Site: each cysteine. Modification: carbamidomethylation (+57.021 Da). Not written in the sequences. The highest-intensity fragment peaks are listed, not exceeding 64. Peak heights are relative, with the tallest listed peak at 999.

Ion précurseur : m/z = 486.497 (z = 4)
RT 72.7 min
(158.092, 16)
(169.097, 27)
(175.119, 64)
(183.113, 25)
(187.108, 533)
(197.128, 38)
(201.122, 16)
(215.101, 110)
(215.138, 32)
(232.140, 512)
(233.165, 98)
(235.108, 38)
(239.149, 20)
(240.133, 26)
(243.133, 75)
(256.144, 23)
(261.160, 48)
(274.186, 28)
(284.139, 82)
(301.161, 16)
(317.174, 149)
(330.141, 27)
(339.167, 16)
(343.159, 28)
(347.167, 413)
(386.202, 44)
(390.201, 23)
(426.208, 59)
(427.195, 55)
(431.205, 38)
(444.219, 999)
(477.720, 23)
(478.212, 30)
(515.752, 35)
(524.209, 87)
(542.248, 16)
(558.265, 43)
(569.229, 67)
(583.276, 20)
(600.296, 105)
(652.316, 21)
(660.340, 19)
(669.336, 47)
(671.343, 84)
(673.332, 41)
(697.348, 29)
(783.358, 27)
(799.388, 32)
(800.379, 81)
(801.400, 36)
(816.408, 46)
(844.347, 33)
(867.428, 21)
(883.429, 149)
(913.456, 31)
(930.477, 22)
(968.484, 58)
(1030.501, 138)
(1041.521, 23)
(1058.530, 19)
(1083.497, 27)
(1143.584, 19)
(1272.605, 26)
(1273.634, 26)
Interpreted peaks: 175.119 (y1) | 232.140 (y2) | 347.167 (y3) | 444.219 (y4) | 558.265 (y5) | 671.343 (y6) | 800.379 (y7) | 913.456 (y8) | 215.101 (b2) | 343.159 (b3) | 600.296 (b5) | 697.348 (b6) | 883.429 (b7) | 1030.501 (b8) | 515.752 (b8++) | 1143.584 (b9) | 1272.605 (b10) | 158.092 (y1-NH3) | 330.141 (y3-NH3) | 426.208 (y4-H2O) | 427.195 (y4-NH3) | 783.358 (y7-NH3) | 583.276 (b5-NH3) | 187.108 (a2) | 215.138 (int. LE-CO) | 233.165 (int. FL-CO) | 243.133 (int. LE) | 256.144 (int. PW-CO) | 261.160 (int. FL) | 284.139 (int. PW) | 386.202 (int. QKE) | 390.201 (int. FLE) | 431.205 (int. PWF) | 673.332 (int. PWFLE)
Best hit: DVQKEPWFLEINPN[Deamidated]GR
Probability: 99%
Intensity explained: 80% | Bonds covered: 13 of 15 | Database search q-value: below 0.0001 | Source protein: Glutathione S-transferase (SMACR_04477, A0A8S9A1Q6) | Residues: 42-57 | Neutral mass: 1941.959 Da

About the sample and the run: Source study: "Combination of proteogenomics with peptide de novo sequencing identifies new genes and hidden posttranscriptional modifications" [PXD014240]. Taxon: Sordaria macrospora. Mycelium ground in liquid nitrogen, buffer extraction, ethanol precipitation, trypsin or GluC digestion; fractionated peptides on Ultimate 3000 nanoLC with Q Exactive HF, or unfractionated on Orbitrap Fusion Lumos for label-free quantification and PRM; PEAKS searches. Digested with trypsin.